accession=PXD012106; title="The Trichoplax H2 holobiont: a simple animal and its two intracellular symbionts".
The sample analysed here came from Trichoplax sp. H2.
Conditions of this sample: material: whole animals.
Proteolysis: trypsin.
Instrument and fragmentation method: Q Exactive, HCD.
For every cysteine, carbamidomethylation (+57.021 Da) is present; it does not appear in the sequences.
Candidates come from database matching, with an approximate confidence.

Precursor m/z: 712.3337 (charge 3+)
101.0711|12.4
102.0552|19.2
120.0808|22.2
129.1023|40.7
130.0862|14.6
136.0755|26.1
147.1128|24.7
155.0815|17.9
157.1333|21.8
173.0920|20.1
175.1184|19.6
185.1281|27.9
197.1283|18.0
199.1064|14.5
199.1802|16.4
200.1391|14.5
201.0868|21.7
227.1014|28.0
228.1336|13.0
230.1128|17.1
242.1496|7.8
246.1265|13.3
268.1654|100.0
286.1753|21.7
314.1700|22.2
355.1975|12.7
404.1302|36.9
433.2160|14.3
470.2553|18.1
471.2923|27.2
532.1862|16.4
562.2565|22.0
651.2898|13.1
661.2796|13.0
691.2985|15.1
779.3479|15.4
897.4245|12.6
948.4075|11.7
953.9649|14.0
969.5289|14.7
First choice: ATLLPEYGVDQEQEENSGR
Estimated confidence: fairly confident
Next best: none in contention
Molecular formula: C89H139N25O36
Calculated monoisotopic mass: 2133.9815 Da
Precursor error: -1.0 ppm
Intensity explained: 38%
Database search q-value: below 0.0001
From protein: Protein HTATIP2 (TRIADDRAFT_55521, B3RV44)
Protein positions: 42-60
Observed mass: 2133.979 Da
Order taken from the database: A1-T2, L4-Q11, E12-Q13, N16-G18
Ion assignments:
101.0711|12.4 (Imm-Q)
102.0552|19.2 (Imm-E)
120.0808|22.2 (none)
129.1023|40.7 (none)
130.0862|14.6 (none)
136.0755|26.1 (Imm-Y)
147.1128|24.7 (none)
155.0815|17.9 (b2-H2O)
157.1333|21.8 (none)
173.0920|20.1 (b2)
175.1184|19.6 (y1)
185.1281|27.9 (none)
197.1283|18.0 (none)
199.1064|14.5 (none)
199.1802|16.4 (none)
200.1391|14.5 (none)
201.0868|21.7 (none)
227.1014|28.0 (none)
228.1336|13.0 (none)
230.1128|17.1 (none)
242.1496|7.8 (none)
246.1265|13.3 (none)
268.1654|100.0 (b3-H2O)
286.1753|21.7 (b3)
314.1700|22.2 (none)
355.1975|12.7 (none)
404.1302|36.9 (none)
433.2160|14.3 (y4)
470.2553|18.1 (none)
471.2923|27.2 (none)
532.1862|16.4 (none)
562.2565|22.0 (y5)
651.2898|13.1 (none)
661.2796|13.0 (int(PEYGVD))
691.2985|15.1 (y6)
779.3479|15.4 (none)
897.4245|12.6 (none)
948.4075|11.7 (y8)
953.9649|14.0 (none)
969.5289|14.7 (none)